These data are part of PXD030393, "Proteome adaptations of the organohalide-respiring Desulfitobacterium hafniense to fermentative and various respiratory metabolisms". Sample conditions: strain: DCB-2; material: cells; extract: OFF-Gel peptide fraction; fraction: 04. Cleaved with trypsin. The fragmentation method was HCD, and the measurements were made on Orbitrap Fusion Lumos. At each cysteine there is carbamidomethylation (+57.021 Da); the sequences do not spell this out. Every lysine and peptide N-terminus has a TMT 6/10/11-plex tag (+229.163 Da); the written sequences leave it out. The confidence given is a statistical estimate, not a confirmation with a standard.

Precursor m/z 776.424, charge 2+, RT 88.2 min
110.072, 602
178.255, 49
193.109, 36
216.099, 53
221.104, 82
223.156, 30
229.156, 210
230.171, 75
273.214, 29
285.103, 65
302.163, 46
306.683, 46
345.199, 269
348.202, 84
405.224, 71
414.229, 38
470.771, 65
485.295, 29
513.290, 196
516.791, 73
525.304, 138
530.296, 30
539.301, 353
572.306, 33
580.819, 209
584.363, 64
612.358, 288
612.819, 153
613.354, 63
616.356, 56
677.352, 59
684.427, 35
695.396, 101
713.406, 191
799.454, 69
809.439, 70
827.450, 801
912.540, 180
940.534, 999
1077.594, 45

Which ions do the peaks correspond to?
| m/z | ion |
|---|---|
| 229.156 | y2 +PL |
| 345.199 | b1 +D |
| 513.290 | b3 +PA |
| 612.358 | b4 +V |
| 713.406 | b5 +T |
| 827.450 | b6 +N |
| 940.534 | b7 +L |
| 1077.594 | b8 +H |
| 539.301 | b8++ |
| 612.819 | b9++ +M[Oxidation] |
| 695.396 | b5-H2O |
| 809.439 | b6-H2O |
| 530.296 | b8-H2O++ |
| 485.295 | a3 |
| 584.363 | a4 |
| 799.454 | a6 |
| 912.540 | a7 |
| 216.099 | internal TN |
| 285.103 | internal HM[Oxidation] |
| 110.072 | imm(H) |
| 230.171 | whole tag |

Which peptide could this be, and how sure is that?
{"DPAVTNLHM[Oxidation]VPL": 0.90}

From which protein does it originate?
Trimethylamine-N-oxide reductase (Cytochrome c) (Dhaf_4918, B8G0H6), residues 168 to 179.

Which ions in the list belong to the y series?
y2.